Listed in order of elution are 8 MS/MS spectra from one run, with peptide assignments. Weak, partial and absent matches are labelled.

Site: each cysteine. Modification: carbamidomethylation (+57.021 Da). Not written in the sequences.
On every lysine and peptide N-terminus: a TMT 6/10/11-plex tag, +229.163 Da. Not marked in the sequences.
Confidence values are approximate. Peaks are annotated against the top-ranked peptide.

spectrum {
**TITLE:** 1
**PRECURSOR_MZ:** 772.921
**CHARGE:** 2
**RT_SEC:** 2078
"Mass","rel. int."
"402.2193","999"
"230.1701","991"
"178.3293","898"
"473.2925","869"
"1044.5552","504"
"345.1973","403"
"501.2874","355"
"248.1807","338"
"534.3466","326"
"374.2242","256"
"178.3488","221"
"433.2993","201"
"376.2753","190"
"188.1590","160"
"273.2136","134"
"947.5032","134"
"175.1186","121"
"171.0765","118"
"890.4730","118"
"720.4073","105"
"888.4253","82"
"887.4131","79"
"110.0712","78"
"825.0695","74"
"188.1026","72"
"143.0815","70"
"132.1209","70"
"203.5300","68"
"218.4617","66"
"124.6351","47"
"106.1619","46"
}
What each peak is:
y1	376.2753
y2	433.2993
y3	534.3466
y5	720.4073
y7	890.4730
y8	947.5032
y9	1044.5552
b1	345.1973
b2	402.2193
b3	501.2874
a2	374.2242
a3	473.2925
internal-GP[+15.9949]-CO	143.0815
internal-GP[+15.9949]	171.0765
whole tag	230.1701
Best match: DGVPGGP[+15.9949]GETGK
Confidence in the match: medium

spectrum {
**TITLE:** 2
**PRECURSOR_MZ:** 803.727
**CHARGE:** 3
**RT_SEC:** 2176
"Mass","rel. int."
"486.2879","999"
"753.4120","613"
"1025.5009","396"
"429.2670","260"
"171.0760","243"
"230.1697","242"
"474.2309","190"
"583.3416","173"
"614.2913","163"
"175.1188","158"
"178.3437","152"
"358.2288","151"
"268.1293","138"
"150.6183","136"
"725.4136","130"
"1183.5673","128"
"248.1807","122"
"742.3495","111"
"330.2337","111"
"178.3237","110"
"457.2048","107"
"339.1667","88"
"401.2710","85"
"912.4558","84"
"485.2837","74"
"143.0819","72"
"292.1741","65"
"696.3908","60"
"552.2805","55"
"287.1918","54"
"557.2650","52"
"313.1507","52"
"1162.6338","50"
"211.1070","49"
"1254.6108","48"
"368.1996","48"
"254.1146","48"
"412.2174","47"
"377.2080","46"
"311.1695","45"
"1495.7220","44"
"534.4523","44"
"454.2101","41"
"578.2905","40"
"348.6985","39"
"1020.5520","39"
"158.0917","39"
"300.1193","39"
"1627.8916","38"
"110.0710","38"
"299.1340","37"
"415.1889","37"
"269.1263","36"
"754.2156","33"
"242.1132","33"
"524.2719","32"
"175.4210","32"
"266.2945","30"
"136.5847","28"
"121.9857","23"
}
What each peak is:
y1	175.1188
y4	474.2309
b1	287.1918
b2	358.2288
b3	429.2670
b4	486.2879
b5	583.3416
b6	696.3908
b7	753.4120
y1-NH3	158.0917
y4-NH3	457.2048
y5-CH4SO	557.2650
y6-CH4SO	614.2913
y7-CH4SO	742.3495
y9-CH4SO	912.4558
y10-CH4SO	1025.5009
y12-CH4SO	1183.5673
y13-CH4SO	1254.6108
y16-CH4SO	1495.7220
a2	330.2337
a3	401.2710
a7	725.4136
internal-AA	143.0819
internal-P[+15.9949]G	171.0760
internal-PP[+15.9949]	211.1070
internal-P[+15.9949]GA	242.1132
internal-GPP[+15.9949]	268.1293
internal-P[+15.9949]GE	300.1193
internal-P[+15.9949]GAA	313.1507
internal-AGPP[+15.9949]	339.1667
internal-P[+15.9949]GLQ	412.2174
whole tag	230.1697
Best match: GAAGPP[+15.9949]GPP[+15.9949]GAAGTP[+15.9949]GLQGM[+15.9949]P[+15.9949]GER
Confidence in the match: very low
Next best: GAAGPP[+15.9949]GP[+15.9949]P[+15.9949]GAAGTP[+15.9949]GLQGMP[+15.9949]GER (very low)
Same sequence; the site is what is uncertain.

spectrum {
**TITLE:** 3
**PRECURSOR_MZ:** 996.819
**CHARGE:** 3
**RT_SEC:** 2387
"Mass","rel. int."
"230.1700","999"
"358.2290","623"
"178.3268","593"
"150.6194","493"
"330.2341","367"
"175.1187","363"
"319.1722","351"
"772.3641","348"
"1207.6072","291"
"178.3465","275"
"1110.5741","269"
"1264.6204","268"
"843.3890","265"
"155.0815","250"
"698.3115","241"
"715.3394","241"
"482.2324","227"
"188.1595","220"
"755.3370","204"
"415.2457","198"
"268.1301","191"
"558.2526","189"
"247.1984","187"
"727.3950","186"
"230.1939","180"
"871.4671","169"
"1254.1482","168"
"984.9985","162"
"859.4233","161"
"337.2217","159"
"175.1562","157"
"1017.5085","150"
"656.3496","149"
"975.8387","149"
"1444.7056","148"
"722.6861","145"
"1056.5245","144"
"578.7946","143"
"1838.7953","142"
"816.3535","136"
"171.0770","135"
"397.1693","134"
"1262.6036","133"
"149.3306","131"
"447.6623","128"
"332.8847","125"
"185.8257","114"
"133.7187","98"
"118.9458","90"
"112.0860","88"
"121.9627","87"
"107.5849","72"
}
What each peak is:
y1	175.1187
y3	319.1722
y7	715.3394
y8	772.3641
y9	843.3890
y12	1110.5741
y13	1207.6072
y14	1264.6204
b1	358.2290
b2	415.2457
b5	656.3496
b6	727.3950
b10²⁺	578.7946
y7-NH3	698.3115
y8-NH3	755.3370
b26-NH3²⁺	1262.6036
a1	330.2341
internal-GPP[+15.9949]	268.1301
internal-PP[+15.9949]GE	397.1693
imm R-NH3	112.0860
whole tag	230.1700
Best match: QGPSGASGERGPP[+15.9949]GPM[+15.9949]GPPGLAGPP[+15.9949]GESGR
Confidence in the match: very low
Next best: QGPSGASGERGPP[+15.9949]GP[+15.9949]MGPPGLAGPP[+15.9949]GESGR (very low); QGPSGASGERGP[+15.9949]P[+15.9949]GPMGPPGLAGPP[+15.9949]GESGR (very low)
Same sequence; the site is what is uncertain.

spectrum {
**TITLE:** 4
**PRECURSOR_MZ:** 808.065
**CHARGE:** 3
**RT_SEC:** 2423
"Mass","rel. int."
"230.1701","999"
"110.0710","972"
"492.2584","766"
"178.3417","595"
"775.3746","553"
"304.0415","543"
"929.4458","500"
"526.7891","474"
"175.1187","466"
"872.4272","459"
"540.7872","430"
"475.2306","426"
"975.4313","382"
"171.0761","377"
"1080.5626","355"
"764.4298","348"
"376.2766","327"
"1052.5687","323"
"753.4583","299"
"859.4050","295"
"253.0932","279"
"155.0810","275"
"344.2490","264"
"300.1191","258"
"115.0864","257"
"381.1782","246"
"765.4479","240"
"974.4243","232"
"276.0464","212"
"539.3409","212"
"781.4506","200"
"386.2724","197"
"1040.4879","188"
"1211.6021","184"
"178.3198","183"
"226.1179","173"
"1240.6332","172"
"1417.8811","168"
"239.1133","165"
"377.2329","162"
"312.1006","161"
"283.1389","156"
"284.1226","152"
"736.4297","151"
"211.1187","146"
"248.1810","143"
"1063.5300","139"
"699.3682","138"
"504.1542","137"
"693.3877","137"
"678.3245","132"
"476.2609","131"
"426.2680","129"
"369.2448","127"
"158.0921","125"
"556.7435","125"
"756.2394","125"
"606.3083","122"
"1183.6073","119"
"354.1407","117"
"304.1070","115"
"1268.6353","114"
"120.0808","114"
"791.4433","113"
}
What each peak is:
y1	175.1187
y4	492.2584
y6	678.3245
y7	775.3746
y8	872.4272
y9	929.4458
b1	386.2724
b6	781.4506
b8²⁺	476.2609
b9	1080.5626
b9²⁺	540.7872
b10	1211.6021
b10²⁺	606.3083
b11	1268.6353
y1-NH3	158.0921
y4-NH3	475.2306
y10-NH3	1040.4879
b2-NH3	426.2680
b5-NH3	693.3877
b6-NH3	764.4298
b9-NH3	1063.5300
a6	753.4583
a9	1052.5687
a10	1183.6073
a11	1240.6332
internal-GPQ	283.1389
internal-PGE	284.1226
internal-P[+15.9949]GE	300.1191
internal-PPGE	381.1782
imm F	120.0808
whole tag	230.1701
Best match: RGPP[+15.9949]GAP[+15.9949]GEMGPQGPPGEP[+15.9949]GFR
Confidence in the match: medium

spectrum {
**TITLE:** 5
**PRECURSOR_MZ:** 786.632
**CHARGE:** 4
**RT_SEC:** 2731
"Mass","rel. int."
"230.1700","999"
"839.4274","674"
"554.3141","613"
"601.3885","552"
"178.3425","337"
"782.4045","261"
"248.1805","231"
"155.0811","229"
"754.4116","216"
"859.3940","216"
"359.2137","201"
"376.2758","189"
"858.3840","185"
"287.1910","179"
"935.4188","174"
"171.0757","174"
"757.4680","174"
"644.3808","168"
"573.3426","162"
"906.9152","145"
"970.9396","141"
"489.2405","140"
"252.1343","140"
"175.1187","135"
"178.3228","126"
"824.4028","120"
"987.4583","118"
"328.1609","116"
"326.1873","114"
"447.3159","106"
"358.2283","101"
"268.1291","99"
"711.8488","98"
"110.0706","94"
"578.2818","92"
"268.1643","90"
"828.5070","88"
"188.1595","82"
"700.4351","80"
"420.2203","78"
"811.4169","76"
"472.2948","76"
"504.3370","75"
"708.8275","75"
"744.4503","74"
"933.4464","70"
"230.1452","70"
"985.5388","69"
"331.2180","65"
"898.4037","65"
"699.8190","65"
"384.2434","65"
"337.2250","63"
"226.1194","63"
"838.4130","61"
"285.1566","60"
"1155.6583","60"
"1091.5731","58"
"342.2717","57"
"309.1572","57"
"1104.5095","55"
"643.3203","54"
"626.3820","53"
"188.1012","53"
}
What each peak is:
y1	175.1187
y5	489.2405
y9	859.3940
y11	987.4583
y15²⁺	708.8275
y18²⁺	858.3840
y19²⁺	906.9152
y20²⁺	935.4188
y21²⁺	970.9396
y24²⁺	1104.5095
b1	287.1910
b2	384.2434
b4	554.3141
b6	782.4045
b7	839.4274
y3-NH3	328.1609
y15-H2O²⁺	699.8190
y19-NH3²⁺	898.4037
a6	754.4116
internal-AGP	226.1194
internal-GPP	252.1343
internal-PP[+15.9949]G	268.1291
internal-PGL	268.1643
internal-GPPG	309.1572
whole tag	230.1700
Best match: GPP[+15.9949]GPMGPPGLAGPP[+15.9949]GESGREGAP[+15.9949]GAEGSP[+15.9949]GR
Confidence in the match: low

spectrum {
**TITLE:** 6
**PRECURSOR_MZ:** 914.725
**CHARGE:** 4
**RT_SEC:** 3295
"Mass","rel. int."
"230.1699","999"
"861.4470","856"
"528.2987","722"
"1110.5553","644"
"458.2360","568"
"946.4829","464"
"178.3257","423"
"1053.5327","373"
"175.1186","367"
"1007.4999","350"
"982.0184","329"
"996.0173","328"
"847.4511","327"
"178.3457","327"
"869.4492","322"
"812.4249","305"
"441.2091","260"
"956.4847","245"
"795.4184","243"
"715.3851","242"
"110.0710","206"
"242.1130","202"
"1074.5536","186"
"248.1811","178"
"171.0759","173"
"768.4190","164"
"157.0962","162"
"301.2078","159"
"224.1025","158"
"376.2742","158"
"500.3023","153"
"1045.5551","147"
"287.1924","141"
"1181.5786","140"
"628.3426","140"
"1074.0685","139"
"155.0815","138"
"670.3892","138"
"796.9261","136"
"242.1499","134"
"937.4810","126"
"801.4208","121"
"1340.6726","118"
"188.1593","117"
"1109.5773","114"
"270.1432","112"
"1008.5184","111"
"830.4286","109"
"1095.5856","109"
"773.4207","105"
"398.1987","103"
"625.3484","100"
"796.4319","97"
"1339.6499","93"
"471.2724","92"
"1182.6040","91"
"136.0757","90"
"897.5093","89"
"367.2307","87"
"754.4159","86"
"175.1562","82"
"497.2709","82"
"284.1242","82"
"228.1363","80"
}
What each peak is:
y1	175.1186
y4	458.2360
y6	628.3426
y7	715.3851
y8	812.4249
y9	869.4492
y10	956.4847
y11	1053.5327
y12	1110.5553
y13	1181.5786
y15	1339.6499
b1	287.1924
b3	471.2724
b4	528.2987
b5	625.3484
b7	795.4184
b9	1007.4999
b12²⁺	768.4190
b13²⁺	796.9261
b14²⁺	861.4470
b16²⁺	946.4829
b17²⁺	996.0173
b18²⁺	1045.5551
b19²⁺	1074.0685
b20²⁺	1109.5773
y4-NH3	441.2091
y8-NH3²⁺	398.1987
b16-H2O²⁺	937.4810
a4	500.3023
internal-GP	155.0815
internal-GV	157.0962
internal-P[+15.9949]G	171.0759
internal-PSG-H2O	224.1025
internal-VGA	228.1363
internal-PSG	242.1130
internal-P[+15.9949]GV	270.1432
internal-PGE	284.1242
internal-P[+15.9949]GVVGA	497.2709
whole tag	230.1699
Best match: GPSGPP[+15.9949]GPDGNKGEP[+15.9949]GVVGAVGTAGPSGPSGLPGER
Confidence in the match: medium

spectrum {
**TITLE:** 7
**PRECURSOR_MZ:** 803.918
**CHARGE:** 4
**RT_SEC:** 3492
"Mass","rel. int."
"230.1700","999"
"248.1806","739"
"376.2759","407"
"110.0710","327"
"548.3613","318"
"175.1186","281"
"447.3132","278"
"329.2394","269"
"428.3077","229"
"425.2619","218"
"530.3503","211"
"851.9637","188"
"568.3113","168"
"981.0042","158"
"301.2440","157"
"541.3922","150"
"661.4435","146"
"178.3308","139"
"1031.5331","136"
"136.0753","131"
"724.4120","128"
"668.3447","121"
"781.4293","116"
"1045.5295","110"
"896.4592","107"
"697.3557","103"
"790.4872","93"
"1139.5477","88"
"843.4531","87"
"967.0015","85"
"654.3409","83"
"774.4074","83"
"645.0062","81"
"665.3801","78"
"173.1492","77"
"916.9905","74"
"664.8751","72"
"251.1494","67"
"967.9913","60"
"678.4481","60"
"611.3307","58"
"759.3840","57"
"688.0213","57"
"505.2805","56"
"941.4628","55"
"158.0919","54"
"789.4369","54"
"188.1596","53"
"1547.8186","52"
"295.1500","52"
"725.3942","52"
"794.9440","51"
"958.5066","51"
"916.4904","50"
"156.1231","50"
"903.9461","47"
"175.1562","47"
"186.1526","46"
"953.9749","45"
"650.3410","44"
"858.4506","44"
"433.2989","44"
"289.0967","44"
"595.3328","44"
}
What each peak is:
y1	376.2759
y2	447.3132
y3	548.3613
y4	661.4435
y5	790.4872
b1	329.2394
b6²⁺	595.3328
b10²⁺	851.9637
b10³⁺	568.3113
b11²⁺	916.4904
b11³⁺	611.3307
b12²⁺	981.0042
b12³⁺	654.3409
b13²⁺	1045.5295
b13³⁺	697.3557
y3-H2O	530.3503
b7-NH3²⁺	664.8751
b10-NH3²⁺	843.4531
a1	301.2440
whole tag	230.1700
b7-NH3²⁺ iso1	665.3801
b11²⁺ iso1	916.9905
Best match: VKEMNERLEDEEEM[+15.9949]NAELTAK at M+1
Confidence in the match: high
Molecular formula: C126[13C]12H230N31[15N]3O48S2
Residues whose order the peaks leave open: K2-E6, R7-D10, M14-A16

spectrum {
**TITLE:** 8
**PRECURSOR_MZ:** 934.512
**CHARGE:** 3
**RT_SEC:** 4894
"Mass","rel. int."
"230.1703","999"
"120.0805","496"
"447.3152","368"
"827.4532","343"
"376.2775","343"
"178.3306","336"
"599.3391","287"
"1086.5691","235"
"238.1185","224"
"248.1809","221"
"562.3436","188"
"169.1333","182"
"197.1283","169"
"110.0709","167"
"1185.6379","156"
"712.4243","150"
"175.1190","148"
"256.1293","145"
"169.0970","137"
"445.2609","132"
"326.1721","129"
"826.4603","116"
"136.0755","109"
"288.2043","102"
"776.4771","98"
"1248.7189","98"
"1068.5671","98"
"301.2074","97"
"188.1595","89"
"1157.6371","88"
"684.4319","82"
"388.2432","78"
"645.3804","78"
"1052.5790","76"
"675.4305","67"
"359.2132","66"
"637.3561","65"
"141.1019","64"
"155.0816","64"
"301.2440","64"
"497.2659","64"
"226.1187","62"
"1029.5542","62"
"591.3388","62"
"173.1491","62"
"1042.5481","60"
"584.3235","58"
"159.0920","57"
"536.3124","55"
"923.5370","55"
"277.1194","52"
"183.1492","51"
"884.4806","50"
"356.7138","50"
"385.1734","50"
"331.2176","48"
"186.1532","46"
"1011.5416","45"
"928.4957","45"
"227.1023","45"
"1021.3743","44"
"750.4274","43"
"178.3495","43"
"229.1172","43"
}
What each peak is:
y1	376.2775
y2	447.3152
y3	562.3436
y4	675.4305
y5	776.4771
y6	923.5370
y7	1052.5790
y9	1248.7189
b1	301.2074
b2	388.2432
b3	445.2609
b5	599.3391
b6	712.4243
b7	827.4532
b8	928.4957
b9	1029.5542
b10	1086.5691
b11	1185.6379
b9-H2O	1011.5416
b10-H2O	1068.5671
a6	684.4319
a11	1157.6371
internal-PA-CO	141.1019
internal-GP	155.0816
internal-PA	169.0970
internal-VP-CO	169.1333
internal-VP	197.1283
internal-PAS-H2O	238.1185
internal-PAS	256.1293
internal-EF	277.1194
internal-PVE	326.1721
imm F	120.0805
whole tag	230.1703
Best match: ASGPGLN[+0.9840]TTGVPASLPVEFTIDAK
Confidence in the match: high
Molecular formula: C120[13C]8H207N27[15N]2O40
Protein: Filamin-A (FLNA, P21333)
Residues: 1550-1573
Residues whose order the peaks leave open: P4-G5, P12-L15, P16-V17

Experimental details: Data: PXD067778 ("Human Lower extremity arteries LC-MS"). Sample organism: Homo sapiens. Conditions of this sample: material: lower extremity artery. The protease here was trypsin. The instrument was TripleTOF 5600, and the fragmentation method was HCD.